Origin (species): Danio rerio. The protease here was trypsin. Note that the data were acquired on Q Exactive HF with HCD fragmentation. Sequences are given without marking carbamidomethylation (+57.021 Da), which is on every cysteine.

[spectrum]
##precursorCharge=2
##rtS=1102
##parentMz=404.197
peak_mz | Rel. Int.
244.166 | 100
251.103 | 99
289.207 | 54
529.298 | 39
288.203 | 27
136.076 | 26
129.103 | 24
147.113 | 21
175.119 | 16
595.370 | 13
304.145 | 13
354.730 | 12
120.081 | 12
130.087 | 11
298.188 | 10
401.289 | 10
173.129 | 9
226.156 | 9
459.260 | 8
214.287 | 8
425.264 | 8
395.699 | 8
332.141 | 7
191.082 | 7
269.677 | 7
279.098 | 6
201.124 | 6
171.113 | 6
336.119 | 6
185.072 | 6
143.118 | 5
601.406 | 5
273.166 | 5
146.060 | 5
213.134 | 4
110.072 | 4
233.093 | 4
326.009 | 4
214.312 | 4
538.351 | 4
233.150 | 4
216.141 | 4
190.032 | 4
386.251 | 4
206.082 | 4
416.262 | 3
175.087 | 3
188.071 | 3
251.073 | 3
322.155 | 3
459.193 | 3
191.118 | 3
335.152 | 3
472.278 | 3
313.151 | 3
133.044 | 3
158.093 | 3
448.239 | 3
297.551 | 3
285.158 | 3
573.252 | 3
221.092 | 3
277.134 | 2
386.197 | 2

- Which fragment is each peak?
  {"129.103": "y1-H2O", "130.087": "y1-NH3", "136.076": "imm Y", "143.118": "internal GL-CO", "147.113": "y1", "171.113": "internal GL", "221.092": "internal YG", "226.156": "y2-H2O", "244.166": "y2", "251.103": "a2", "279.098": "b2", "336.119": "b3", "472.278": "y4", "529.298": "y5"}

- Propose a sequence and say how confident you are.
  DYGLDPK
Probability: 0.85
Close rivals: -

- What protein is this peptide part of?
  Fumarate hydratase, mitochondrial (fh, Q7SX99), residues 108 to 114.

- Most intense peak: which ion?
  The peak at m/z 244.166 is the ion y2, which here means the last 2 residues (PK), charge 1+.

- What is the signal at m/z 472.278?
  Peak at m/z 472.278, assigned y4: the last 4 residues (LDPK), charge 1+.